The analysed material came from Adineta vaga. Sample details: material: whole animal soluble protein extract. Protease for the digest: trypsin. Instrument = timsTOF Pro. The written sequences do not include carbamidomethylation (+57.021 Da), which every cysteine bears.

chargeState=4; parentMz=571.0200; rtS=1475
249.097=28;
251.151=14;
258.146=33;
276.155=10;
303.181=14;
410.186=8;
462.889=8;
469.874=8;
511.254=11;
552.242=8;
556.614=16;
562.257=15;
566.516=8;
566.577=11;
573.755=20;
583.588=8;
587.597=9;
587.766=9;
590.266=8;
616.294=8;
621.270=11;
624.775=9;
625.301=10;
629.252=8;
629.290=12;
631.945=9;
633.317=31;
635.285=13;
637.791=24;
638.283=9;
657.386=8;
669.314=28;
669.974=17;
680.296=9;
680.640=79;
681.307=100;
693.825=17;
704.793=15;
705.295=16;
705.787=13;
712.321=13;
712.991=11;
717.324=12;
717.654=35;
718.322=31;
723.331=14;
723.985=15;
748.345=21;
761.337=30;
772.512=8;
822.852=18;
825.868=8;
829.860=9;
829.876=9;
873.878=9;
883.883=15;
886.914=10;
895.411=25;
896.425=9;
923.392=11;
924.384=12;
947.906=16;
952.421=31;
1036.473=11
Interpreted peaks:
258.146,y2-H2O
276.155,y2
462.889,b11+++
566.516,precursor-H2O++++
616.294,y5-NH3
624.775,y10++
625.301,b10++
633.317,y5
669.314,b16+++
680.640,y16+++
693.825,b11++
704.793,y11++
705.295,y11++ isotope
712.321,b17+++
723.331,y17+++
748.345,y6
761.337,y12++
829.860,y13++
895.411,y7
Hits:
- IQHMLHICSEHFDNKDEK | 99%
Modified residues: only the fixed ones
Monoisotopic mass: 2280.0416 Da
Error: +4.1 ppm
Residues the ladder does not order: H3-L5, S9-E10, N14-D16